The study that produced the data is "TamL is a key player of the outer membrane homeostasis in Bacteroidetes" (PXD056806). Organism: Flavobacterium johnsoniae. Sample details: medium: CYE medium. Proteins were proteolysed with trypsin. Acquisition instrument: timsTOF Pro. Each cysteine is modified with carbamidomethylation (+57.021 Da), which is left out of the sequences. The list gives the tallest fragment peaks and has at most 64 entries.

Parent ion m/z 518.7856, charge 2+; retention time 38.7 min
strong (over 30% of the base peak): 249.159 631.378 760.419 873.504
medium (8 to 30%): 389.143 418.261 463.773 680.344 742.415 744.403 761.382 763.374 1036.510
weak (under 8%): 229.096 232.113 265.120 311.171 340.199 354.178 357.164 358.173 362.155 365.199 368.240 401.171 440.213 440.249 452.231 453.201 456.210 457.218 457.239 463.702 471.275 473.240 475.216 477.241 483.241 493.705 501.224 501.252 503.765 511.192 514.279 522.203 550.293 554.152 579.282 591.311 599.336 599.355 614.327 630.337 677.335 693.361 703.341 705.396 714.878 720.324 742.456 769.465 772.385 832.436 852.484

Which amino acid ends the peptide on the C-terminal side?
Lysine (K).

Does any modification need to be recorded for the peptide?
No modification to report.

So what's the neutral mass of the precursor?
1035.557 Da, i.e. (m/z − 1.00728) × 2.

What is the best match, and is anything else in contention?
YLENVGTLK [0.98]

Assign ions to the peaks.
418.261 y4 | 631.378 y6 | 760.419 y7 | 873.504 y8 | 742.415 y7-H2O | 249.159 a2

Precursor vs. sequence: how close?
Compared with the calculated m/z (518.7873), the error amounts to -3.3 ppm.